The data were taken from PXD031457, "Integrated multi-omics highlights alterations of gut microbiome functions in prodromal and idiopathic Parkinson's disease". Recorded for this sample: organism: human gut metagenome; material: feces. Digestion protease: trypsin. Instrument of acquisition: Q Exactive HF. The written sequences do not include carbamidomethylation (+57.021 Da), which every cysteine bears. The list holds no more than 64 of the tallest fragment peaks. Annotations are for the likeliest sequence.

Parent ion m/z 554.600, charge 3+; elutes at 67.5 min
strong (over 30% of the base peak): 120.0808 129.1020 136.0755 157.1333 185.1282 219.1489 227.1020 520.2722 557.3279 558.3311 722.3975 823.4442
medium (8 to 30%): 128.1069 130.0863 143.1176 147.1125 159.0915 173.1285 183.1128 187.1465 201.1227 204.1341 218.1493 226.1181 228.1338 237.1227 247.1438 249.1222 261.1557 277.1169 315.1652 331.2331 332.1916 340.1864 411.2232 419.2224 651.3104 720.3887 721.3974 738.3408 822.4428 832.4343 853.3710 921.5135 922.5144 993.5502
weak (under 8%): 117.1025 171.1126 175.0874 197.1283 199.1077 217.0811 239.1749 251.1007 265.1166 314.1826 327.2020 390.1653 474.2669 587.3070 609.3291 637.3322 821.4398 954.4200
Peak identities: imm. F (120.08) | y1-H2O (129.10) | y1-NH3 (130.09) | imm. Y (136.08) | y1 (147.11) | y2 (204.13) | a2 (219.15) | b2 (247.14) | y3-H2O (314.18) | y3-NH3 (315.17) | internal VVQ (327.20) | y3 (332.19) | y4 (419.22) | b4 (474.27) | y5 (520.27) | b5 (637.33) | y6 (651.31) | y7 (738.34) | y8 (853.37) | y9 (954.42)
Putative peptide: FVVQYATDSMTSQGK
Certainty: secure
Not ruled out: none
Theoretical neutral mass: 1660.7767 Da
Matched intensity: 36%
Backbone bonds with an ion: 12 of 14
Order taken from the database: F1-V2, V3-Q4